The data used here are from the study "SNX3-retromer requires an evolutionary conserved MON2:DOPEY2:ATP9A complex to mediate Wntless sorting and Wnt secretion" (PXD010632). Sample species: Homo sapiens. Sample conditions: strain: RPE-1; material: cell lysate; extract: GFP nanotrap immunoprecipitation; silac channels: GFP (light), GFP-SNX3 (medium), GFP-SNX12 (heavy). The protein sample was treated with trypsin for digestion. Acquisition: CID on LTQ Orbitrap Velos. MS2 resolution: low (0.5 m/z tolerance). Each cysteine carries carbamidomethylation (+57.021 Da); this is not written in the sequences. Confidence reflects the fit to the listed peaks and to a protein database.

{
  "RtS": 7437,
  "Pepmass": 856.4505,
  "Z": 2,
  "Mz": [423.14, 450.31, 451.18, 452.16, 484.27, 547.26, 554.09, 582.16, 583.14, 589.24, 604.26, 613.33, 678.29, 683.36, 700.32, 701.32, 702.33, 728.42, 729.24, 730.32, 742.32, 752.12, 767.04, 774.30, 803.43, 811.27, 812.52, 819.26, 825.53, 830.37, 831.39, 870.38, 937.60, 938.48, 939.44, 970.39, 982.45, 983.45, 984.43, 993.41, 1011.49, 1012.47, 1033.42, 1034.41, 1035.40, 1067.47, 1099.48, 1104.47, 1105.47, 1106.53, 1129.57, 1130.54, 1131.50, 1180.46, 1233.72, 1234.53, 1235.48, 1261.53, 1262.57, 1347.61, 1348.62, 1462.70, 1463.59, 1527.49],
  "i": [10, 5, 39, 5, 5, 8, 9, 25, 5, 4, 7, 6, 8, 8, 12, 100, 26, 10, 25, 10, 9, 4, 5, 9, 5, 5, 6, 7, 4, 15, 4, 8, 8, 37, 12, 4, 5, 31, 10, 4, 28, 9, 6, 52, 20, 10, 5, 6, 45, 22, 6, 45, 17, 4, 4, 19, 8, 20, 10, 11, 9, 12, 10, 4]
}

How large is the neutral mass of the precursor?
1710.886 Da, found by subtracting 1.00728 from the m/z and multiplying the difference by 2.

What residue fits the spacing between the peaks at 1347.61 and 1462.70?
Subtraction gives 115.09, which matches the residue mass of aspartate (D) (115.03).

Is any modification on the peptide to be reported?
Yes, a heavy SILAC label on K1 and a heavy SILAC label on R15.

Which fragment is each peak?
y(5) 547.26
y(6) 604.26
y(7) 701.32
y(9) 1034.41
y(10) 1105.47
y(11) 1234.53
y(12) 1347.61
y(13) 1462.70
b(6) 678.29
b(8) 1011.49
y(7)-H2O 683.36
y(8)-H2O 830.37
b(5)-H2O 589.24
b(8)-H2O 993.41
a(4) 450.31
a(8) 983.45
y(7) isotope 702.33
b(8) isotope 1012.47
y(9) isotope 1035.40
y(10) isotope 1106.53
y(11) isotope 1235.48
y(12) isotope 1348.62
y(13) isotope 1463.59

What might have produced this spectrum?
K[Label:13C(6)15N(2)]LDLEAWFPGSGAFR[Label:13C(6)15N(4)]
Estimated probability: 99%
Next best: none

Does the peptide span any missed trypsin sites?
None present.

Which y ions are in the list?
y5, y6, y7, y9, y10, y11, y12 and y13.